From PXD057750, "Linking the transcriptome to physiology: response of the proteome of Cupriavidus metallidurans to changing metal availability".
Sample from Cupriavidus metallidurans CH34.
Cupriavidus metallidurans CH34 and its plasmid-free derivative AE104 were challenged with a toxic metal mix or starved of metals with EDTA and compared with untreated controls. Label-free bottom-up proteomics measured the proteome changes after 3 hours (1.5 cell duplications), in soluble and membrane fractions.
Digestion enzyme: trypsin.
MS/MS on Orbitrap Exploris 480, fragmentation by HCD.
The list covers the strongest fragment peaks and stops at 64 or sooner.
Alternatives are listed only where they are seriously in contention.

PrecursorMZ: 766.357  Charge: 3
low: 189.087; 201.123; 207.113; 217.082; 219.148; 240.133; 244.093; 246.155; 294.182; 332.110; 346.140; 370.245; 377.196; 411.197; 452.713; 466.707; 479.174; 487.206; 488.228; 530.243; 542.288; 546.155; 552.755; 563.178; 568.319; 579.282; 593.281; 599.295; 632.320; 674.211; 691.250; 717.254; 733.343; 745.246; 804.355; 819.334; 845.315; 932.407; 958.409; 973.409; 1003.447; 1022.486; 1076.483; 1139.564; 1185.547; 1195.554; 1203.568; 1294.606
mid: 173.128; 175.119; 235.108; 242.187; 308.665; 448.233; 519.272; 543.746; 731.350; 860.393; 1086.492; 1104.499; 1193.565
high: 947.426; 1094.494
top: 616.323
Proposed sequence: LKQGDM[Oxidation]DQATVFSEDPAAMAR (very high, 99%)
Modifications: oxidation on M6
Formula: C95H153N27O35S2
Calculated monoisotopic mass: 2296.0464 Da
Matched intensity: 86%
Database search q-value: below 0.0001
Protein match: 1-(5-phosphoribosyl)-5-[(5-phosphoribosylamino)methylideneamino] imidazole-4-carboxamide isomerase (hisA, Q1LIB1)
Order not fixed by the main ion series: L1-K2, G4-D5, M6-D7
Matched peaks:
int. TV-CO	173.128
y1	175.119
int. SE-CO	189.087
int. TV	201.123
int. FS-CO	207.113
int. SE	217.082
int. FS	235.108
int. PAA	240.133
b2	242.187
int. DQ	244.093
y2	246.155
y6++	308.665
int. SED	332.110
b3	370.245
y3	377.196
y4	448.233
b8++	466.707
int. FSED	479.174
y5	519.272
b5	542.288
b10-H2O++	543.746
b10++	552.755
b11-H2O++	593.281
y6-NH3	599.295
y6	616.323
y7	731.350
b7	804.355
y8	860.393
b8	932.407
y9	947.426
b9	1003.447
y10-H2O	1076.483
b10-H2O	1086.492
y10	1094.494
b10	1104.499
b11-CH4SO	1139.564
b11-H2O	1185.547
y11	1193.565
b11	1203.568
y12	1294.606